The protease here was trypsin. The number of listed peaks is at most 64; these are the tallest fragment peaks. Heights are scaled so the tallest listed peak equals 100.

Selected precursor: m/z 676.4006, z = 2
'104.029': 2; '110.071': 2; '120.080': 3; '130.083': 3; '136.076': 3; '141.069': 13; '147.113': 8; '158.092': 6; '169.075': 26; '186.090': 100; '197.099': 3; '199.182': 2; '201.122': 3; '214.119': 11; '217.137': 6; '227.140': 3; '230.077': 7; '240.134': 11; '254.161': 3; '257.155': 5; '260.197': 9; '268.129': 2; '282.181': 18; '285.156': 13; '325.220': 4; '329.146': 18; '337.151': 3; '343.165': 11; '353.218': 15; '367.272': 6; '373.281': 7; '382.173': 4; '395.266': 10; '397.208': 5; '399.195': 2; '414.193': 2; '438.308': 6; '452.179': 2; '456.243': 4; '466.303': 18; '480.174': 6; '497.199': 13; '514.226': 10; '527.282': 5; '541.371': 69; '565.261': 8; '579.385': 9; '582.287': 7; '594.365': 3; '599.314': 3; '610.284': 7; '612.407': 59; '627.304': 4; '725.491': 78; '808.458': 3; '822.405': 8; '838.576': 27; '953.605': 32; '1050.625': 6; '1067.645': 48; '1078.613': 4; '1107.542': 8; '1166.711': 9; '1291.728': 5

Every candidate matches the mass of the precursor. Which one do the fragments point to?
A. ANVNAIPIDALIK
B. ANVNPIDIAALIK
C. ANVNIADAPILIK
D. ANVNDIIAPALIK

Select D (ANVNDIIAPALIK). Counting the matched b and y ions gives 9 for A, 9 for B, 9 for C and 15 for D.

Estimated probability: 99%
Ion assignments: 186.090 b2, 725.491 y7, 541.371 y5, 612.407 y6, 1067.645 y10, 953.605 y9, 838.576 y8, 282.181 internal-IAP, 329.146 internal-VND, 353.218 internal-IAPA, 285.156 b3, 497.199 b5-NH3, 240.134 internal-APA, 214.119 internal-NV, 395.266 internal-IIAP, 514.226 b5, 1166.711 y11, 260.197 y2, 147.113 y1, 373.281 y3, 230.077 internal-ND, 610.284 b6-NH3, 158.092 a2, 1050.625 y10-NH3, 627.304 b6, 456.243 internal-NDII, 382.173 b4-NH3, 599.314 a6, 268.129 b3-NH3, 399.195 b4